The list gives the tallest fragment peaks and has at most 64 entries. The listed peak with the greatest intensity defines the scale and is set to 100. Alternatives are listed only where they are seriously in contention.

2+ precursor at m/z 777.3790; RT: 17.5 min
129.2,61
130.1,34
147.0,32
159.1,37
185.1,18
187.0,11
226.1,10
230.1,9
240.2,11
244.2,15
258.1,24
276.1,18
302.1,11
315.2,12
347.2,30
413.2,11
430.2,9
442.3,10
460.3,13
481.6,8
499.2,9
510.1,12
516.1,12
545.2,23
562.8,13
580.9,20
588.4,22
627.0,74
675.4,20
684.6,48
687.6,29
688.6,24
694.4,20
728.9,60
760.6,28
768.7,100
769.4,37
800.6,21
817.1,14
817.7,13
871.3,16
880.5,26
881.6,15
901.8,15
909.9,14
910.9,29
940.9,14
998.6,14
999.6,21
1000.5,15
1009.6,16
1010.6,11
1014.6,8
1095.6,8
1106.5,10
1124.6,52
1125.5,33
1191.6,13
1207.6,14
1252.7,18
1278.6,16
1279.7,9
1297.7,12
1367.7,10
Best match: WDKDEYEKLAEK
Reliability: firm, 99%
PTMs: none
Calculated mass: 1552.7409 Da
Error: +1.6 ppm
Bonds covered: 10 of 11
Taxon: Mus musculus
Neutral mass: 1552.743 Da
Assigned peaks: y1-H2O = 129.2, y1 = 147.0, y2-H2O = 258.1, y2 = 276.1, b2 = 302.1, y3 = 347.2, b3-NH3 = 413.2, b3 = 430.2, y4-H2O = 442.3, y4 = 460.3, b4 = 545.2, y9++ = 562.8, y5 = 588.4, y10++ = 627.0, y11++ = 684.6, prec-H2O++ = 768.7, y7 = 880.5, y7 iso1 = 881.6, y8 = 1009.6, y8 iso1 = 1010.6, y9-H2O = 1106.5, y9 = 1124.6, y9 iso1 = 1125.5, b9 = 1207.6, y10 = 1252.7, b10 = 1278.6, b10 iso1 = 1279.7, y11 = 1367.7

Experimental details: The biological material was derived from Mus musculus. Protease for the digest: trypsin. MS2 spectra: HCD, acquired on Orbitrap Fusion. The fragment scans are low resolution (about ±0.5 m/z).